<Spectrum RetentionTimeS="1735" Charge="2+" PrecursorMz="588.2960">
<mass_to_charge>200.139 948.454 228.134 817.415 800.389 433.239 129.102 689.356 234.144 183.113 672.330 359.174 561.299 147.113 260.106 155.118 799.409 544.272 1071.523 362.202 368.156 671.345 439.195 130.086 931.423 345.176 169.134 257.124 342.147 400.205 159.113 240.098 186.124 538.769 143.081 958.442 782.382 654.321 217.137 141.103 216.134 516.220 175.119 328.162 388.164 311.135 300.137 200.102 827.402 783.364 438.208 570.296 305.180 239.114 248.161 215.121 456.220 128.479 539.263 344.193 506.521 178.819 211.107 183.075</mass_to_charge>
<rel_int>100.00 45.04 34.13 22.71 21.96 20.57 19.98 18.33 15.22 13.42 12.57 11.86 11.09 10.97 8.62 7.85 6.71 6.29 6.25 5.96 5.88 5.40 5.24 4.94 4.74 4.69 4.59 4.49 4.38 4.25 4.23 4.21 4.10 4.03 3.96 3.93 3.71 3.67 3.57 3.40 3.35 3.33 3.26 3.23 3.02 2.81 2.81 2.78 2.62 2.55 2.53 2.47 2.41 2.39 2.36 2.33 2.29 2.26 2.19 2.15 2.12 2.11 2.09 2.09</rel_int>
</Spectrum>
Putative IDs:
  NLMQQQAQSK: very high
PTMs: none | Formula: C47H82N16O17S | Calculated mass: 1174.5765 Da | Error: +0.8 ppm | Matched intensity: 77% | Bonds covered: 8 of 9 | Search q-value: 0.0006
Fragment ions: y1-H2O 129.102; y1-NH3 130.086; y1 147.113; int(QA) 200.102; a2 200.139; b2-NH3 211.107; y2-H2O 216.134; b2 228.134; y2 234.144; int(QQ) 257.124; int(MQ) 260.106; int(QQA) 328.162; b3-NH3 342.147; y3-H2O 344.193; b3 359.174; y3 362.202; int(MQQ) 388.164; y7-H2O^2 400.205; y4 433.239; int(QQQA) 456.220; int(MQQQ) 516.220; y5-NH3 544.272; y5 561.299; y6-H2O 671.345; y6-NH3 672.330; y6 689.356; y7-H2O 799.409; y7-NH3 800.389; y7 817.415; y8-NH3 931.423; y8 948.454

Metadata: Biological source: Marchantia polymorpha. Proteolysis was carried out with trypsin. Fragment spectra were generated by HCD and measured on Orbitrap Exploris 480.